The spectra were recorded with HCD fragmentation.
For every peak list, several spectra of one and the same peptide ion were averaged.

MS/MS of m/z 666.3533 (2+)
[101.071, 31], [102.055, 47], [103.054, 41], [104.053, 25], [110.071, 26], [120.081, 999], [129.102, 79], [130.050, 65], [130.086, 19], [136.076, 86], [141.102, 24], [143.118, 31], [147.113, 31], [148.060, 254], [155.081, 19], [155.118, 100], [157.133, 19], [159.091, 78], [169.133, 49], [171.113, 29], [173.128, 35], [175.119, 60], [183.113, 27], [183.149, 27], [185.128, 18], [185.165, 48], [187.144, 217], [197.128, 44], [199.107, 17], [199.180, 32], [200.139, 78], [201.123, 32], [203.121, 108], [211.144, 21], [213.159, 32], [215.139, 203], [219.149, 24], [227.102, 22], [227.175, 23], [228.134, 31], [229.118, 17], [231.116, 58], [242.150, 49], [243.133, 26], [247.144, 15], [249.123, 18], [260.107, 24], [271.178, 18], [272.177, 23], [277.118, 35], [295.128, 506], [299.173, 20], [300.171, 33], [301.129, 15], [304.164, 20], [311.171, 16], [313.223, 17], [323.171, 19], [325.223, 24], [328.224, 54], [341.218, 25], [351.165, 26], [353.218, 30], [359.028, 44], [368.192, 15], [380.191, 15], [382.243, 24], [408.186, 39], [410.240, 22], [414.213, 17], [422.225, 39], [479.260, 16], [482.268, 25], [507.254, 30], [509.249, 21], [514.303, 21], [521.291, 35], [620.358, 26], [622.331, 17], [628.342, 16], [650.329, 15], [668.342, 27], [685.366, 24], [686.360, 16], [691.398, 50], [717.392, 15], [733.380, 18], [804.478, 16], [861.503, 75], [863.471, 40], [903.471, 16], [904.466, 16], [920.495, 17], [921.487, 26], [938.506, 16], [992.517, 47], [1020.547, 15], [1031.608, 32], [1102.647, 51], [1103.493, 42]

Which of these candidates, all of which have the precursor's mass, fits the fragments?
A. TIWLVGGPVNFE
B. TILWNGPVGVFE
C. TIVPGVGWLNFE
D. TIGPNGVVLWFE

Best fit: B

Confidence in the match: firm
Assignments:
148.060,y1
295.128,y2
215.139,b2
328.224,b3
514.303,b4
628.342,b5
685.366,b6
938.506,b9
130.050,y1-H2O
277.118,y2-H2O
197.128,b2-H2O
668.342,b6-NH3
863.471,b8-H2O
920.495,b9-H2O
921.487,b9-NH3
1020.547,b10-NH3
187.144,a2
155.081,int. GP
199.180,int. IL-CO
219.149,int. VF-CO
227.175,int. IL
247.144,int. VF
272.177,int. LW-CO
300.171,int. LW
301.129,int. WN
304.164,int. GVF
311.171,int. GPVG
353.218,int. PVGV
368.192,int. NGPV
414.213,int. LWN
102.055,Imm-E
120.081,Imm-F
159.091,Imm-W
686.360,b6 isotope